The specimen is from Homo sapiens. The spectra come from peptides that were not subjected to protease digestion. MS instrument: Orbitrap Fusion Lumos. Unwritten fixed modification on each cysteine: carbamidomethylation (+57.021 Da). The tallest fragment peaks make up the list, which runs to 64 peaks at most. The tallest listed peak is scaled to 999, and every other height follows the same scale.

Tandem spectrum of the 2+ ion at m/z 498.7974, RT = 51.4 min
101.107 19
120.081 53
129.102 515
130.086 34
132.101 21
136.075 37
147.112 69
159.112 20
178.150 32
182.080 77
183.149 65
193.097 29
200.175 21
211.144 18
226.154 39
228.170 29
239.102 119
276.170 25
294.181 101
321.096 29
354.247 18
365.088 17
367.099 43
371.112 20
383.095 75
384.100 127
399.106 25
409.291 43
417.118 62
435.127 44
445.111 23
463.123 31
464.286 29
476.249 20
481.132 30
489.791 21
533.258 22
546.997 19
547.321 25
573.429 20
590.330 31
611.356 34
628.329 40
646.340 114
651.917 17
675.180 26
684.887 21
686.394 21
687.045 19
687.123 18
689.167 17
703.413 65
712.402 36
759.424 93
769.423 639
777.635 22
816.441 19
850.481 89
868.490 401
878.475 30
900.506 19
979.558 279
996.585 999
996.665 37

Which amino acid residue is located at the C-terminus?
Lysine (K)

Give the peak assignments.
147.11: y1; 294.18: y2; 464.29: y4; 611.36: y5; 712.40: y6; 769.42: y7; 868.49: y8; 228.17: b2; 590.33: b6; 703.41: b7; 850.48: b8; 129.10: y1-H2O; 130.09: y1-NH3; 276.17: y2-H2O; 211.14: b2-NH3; 101.11: a1; 200.18: a2; 489.79: precursor-H2O^2; 996.59: precursor; 120.08: imm F

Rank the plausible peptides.
1. KVGTFGIFK | 0.99

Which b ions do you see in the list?
b2, b6, b7 and b8.

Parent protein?
RAB6A-GEF complex partner protein 2 (RGP1, Q92546), residues 222 to 230.